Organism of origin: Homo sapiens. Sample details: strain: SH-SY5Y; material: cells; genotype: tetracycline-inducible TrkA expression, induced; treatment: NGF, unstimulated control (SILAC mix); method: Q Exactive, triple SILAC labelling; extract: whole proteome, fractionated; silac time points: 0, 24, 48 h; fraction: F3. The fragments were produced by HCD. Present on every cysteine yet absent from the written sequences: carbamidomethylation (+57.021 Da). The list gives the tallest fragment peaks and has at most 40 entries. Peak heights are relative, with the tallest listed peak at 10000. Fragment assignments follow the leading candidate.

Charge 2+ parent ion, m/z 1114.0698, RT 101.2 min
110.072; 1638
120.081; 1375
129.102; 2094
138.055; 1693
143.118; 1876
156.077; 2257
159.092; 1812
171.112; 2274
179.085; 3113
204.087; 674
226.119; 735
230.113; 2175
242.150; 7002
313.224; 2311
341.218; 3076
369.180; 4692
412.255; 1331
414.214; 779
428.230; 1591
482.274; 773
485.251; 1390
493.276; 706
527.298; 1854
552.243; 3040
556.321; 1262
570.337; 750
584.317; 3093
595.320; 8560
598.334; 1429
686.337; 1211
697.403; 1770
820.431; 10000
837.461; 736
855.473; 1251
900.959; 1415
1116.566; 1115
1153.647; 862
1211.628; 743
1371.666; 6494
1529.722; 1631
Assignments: y_1 = 156.077 | y_6 = 595.320 | y_8 = 820.431 | y_14 = 1371.666 | y_14^2 = 686.337 | y_16 = 1529.722 | b_2 = 171.112 | b_3 = 242.150 | b_4 = 341.218 | b_5 = 527.298 | b_6 = 584.317 | b_7 = 697.403 | b_9 = 855.473 | b_9-H2O = 837.461 | a_2 = 143.118 | a_4 = 313.224 | a_6 = 556.321 | internal PQ = 226.119 | internal AVWG = 414.214 | internal PQPGL = 493.276 | internal PGGPQD = 552.243 | immonium H = 110.072 | immonium W = 159.092
Best candidate: AVAVWGIGTPGGPQDPQPGLTAH via the M+1 peak - high, 90%
Modified residues: none
Formula: C100H152N28O30
Monoisotopic mass: 2225.1229 Da
Matched intensity: 71%
Backbone bonds with an ion: 10 of 22
From protein: tRNA (34-2'-O)-methyltransferase regulator WDR6 (WDR6, Q9NNW5)
Residues: 779-801
Residues the ladder does not order: A1-V2, G8-T9, P10-D15, P16-Q17, P18-A22